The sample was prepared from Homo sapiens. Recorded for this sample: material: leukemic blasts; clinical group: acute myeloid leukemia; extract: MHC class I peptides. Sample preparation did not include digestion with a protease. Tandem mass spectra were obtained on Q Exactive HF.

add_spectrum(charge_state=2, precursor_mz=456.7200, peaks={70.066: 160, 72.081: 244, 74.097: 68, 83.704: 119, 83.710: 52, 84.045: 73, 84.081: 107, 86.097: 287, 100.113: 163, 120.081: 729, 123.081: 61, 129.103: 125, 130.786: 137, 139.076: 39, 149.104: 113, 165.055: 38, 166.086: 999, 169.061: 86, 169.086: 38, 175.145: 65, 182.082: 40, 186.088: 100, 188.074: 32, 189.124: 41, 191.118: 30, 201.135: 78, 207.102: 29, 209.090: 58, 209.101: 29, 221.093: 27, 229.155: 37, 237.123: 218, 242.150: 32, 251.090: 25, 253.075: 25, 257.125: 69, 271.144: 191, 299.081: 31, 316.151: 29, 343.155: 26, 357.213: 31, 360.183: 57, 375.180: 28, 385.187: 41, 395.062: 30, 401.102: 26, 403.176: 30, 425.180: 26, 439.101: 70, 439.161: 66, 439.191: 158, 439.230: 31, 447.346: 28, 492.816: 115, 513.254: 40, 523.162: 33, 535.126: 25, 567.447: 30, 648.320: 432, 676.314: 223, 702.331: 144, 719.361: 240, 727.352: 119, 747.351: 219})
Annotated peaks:
y1: 166.086
y2: 237.123
y6: 727.352
b2: 186.088
b5: 513.254
b6: 676.314
b7: 747.351
b2-NH3: 169.061
a6: 648.320
a7: 719.361
imm(Q-NH3): 84.045
imm(F): 120.081
Shortlist:
  GQNRGYAF (high)
Precursor error: +0.5 ppm | Matched intensity: 49% | Backbone bonds with an ion: 4 of 7 | Protein match: Heterogeneous nuclear ribonucleoprotein R (HNRNPR, O43390) | Protein's organism: Homo sapiens